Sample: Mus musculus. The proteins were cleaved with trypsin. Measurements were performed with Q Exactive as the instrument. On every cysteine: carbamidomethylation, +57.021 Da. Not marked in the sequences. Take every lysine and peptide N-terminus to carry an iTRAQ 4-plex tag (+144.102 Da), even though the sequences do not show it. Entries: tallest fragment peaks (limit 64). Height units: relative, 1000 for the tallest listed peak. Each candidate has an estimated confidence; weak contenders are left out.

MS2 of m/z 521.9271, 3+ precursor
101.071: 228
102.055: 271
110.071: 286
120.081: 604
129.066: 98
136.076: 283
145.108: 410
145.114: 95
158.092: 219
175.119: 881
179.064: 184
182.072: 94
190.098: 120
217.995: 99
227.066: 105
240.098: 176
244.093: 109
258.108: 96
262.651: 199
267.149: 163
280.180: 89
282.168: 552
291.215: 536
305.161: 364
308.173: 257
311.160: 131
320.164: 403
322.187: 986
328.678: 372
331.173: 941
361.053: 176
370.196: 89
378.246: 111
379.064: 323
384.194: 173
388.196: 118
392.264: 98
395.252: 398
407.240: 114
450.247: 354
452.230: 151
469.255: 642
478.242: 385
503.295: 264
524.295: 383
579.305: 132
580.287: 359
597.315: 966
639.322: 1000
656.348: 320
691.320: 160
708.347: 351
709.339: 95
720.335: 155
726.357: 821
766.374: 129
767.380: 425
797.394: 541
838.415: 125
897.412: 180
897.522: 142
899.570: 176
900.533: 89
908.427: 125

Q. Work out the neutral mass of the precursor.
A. It is 1562.759 Da, since (m/z − 1.00728) × 3 gives that value.

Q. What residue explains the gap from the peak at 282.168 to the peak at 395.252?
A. Difference 113.084, in line with leucine or isoleucine (L/I) (residue mass 113.084).

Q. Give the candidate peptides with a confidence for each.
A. HIEDQAEQFFR
Confidence: almost certain, 99%

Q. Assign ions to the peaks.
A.
639.322,b4
322.187,y2
597.315,y4
175.119,y1
726.357,y5
469.255,y3
120.081,immonium F
282.168,b1
797.394,y6
767.380,b5
145.108,whole tag
320.164,b4(2+)
395.252,b2
524.295,b3
305.161,y2-NH3
580.287,y4-NH3
708.347,y5-H2O
110.071,immonium H
102.055,immonium E
101.071,immonium Q
158.092,y1-NH3
262.651,b3(2+)
240.098,EQ-H2O internal
384.194,b5(2+)
452.230,y3-NH3
579.305,y4-H2O
311.160,b4-H2O(2+)
838.415,b6
908.427,y7-NH3
244.093,DQ internal
258.108,EQ internal

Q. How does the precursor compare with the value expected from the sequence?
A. The error is -0.3 ppm relative to the theoretical m/z of 521.9273.

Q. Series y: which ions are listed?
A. y1, y2, y3, y4, y5 and y6.

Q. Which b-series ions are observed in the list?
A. b1, b2, b3, b4, b5 and b6.

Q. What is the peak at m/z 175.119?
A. m/z 175.119 is due to y1, that is, the last residue (R), charge 1+.